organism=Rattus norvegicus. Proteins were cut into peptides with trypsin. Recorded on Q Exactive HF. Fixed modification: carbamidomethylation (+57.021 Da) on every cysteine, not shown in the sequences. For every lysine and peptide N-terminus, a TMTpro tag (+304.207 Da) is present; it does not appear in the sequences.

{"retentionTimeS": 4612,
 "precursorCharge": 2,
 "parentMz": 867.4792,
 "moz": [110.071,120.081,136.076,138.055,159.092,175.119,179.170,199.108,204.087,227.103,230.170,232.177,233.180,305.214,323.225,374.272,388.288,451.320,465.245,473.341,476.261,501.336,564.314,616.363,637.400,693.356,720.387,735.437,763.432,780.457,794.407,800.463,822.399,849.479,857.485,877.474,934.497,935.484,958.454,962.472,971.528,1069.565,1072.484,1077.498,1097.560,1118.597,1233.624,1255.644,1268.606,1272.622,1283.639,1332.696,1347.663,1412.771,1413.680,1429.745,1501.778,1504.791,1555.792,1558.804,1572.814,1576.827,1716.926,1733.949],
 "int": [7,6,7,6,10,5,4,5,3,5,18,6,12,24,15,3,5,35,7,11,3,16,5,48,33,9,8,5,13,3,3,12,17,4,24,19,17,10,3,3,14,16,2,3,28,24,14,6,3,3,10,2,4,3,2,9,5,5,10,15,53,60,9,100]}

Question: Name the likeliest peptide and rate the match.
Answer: PVDFNGYWK (almost certain)

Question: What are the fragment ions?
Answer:
m/z 120.08: immonium F
m/z 136.08: immonium Y
m/z 159.09: immonium W
m/z 305.21: whole tag
m/z 374.27: a1
m/z 451.32: y1
m/z 473.34: a2
m/z 501.34: b2
m/z 616.36: b3
m/z 637.40: y2
m/z 735.44: a4
m/z 763.43: b4
m/z 800.46: y3
m/z 849.48: a5
m/z 857.49: y4
m/z 877.47: b5
m/z 934.50: b6
m/z 971.53: y5
m/z 1069.57: a7
m/z 1097.56: b7
m/z 1118.60: y6
m/z 1233.62: y7
m/z 1255.64: a8
m/z 1283.64: b8
m/z 1332.70: y8
m/z 1733.95: prec

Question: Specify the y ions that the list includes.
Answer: y1, y2, y3, y4, y5, y6, y7 and y8.

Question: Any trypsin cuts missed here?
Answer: Zero.

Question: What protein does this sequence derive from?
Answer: Retinol-binding protein 1 (Rbp1, P02696), residues 2 to 10.

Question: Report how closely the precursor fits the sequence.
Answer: We calculate m/z 867.4790, so the error is +0.3 ppm.